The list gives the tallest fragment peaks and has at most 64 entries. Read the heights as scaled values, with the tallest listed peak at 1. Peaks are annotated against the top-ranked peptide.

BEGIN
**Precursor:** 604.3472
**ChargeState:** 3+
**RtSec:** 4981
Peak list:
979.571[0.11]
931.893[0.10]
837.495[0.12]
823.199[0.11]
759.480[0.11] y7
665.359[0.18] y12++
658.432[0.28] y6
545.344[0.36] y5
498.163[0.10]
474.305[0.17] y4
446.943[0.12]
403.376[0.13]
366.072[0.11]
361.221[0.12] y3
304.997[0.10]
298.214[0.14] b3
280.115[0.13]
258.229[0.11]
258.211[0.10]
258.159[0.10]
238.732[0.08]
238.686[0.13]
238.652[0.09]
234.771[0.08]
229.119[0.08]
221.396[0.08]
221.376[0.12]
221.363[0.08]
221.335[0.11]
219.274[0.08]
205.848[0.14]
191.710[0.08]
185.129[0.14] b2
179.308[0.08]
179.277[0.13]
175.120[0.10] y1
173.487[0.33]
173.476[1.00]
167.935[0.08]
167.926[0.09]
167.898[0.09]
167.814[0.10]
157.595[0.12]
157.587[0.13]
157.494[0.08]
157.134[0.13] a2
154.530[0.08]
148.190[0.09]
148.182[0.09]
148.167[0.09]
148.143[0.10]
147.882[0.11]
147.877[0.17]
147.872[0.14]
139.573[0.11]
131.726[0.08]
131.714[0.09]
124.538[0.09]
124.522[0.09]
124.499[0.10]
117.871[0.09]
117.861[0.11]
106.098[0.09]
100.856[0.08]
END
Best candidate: ALIIAPEENTTLALSVR [confident, 99%]
PTMs: none | Error: -0.1 ppm | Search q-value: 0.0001 | Source protein: Large ribosomal subunit protein uL4 (rplD, Q72CH9) | Protein positions: 151-167 | Residues the ladder does not order: A1-L2, I4-A5, P6-T10, S15-V16

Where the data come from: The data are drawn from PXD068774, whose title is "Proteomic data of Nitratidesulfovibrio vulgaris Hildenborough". The sample was sourced from Nitratidesulfovibrio vulgaris str. Hildenborough. Experimental condition: strain: Hildenborough DSM 644; material: whole cell pellet; treatment: no sulfamethoxazole; dose: 0 µM; medium: hydrogen, acetate, sulfate; time: day 31, late stationary phase; extract: tryptic digest of crude extract. Enzyme: trypsin. Fragmentation by HCD; spectra measured on Orbitrap Fusion.